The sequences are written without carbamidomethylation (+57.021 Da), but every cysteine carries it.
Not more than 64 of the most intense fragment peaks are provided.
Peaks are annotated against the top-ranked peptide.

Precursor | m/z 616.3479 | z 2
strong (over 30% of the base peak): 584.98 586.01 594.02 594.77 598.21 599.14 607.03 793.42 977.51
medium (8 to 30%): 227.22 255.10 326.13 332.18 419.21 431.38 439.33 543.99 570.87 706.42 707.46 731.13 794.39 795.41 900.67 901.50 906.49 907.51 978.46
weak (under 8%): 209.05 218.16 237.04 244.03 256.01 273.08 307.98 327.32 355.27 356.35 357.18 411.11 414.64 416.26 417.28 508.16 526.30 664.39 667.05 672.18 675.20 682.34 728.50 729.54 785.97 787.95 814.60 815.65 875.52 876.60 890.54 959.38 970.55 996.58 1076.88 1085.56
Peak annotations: p-H2O++ 607.03, y10 977.51, y8 793.42, y7 706.42, y9 906.49, b3 326.13, y10 iso1 978.46, b4 439.33, y8 iso1 794.39, y4 419.21, b2 255.10, a2 227.22, y9 iso1 907.51, y7 iso1 707.46, y3 332.18, b5 526.30, b7-H2O 682.34, y2 218.16, b11 1085.56, b10-H2O 996.58
Candidates, best first: {"(+42.01)-IVALSSSLSNAK": "80%"}
Neutral mass: 1230.681 Da

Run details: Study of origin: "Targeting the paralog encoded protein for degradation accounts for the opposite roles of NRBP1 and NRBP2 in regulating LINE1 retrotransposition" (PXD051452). Species of origin: Homo sapiens. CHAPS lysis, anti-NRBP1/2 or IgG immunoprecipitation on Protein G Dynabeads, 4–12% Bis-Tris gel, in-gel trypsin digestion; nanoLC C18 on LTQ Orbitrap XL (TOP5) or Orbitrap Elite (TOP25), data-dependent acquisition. The sample: strain: MCF-7; material: cells; extract: immunoprecipitate, in-gel trypsin digest. The protease used was trypsin. Low-resolution MS/MS; allow 0.5 m/z on fragment masses.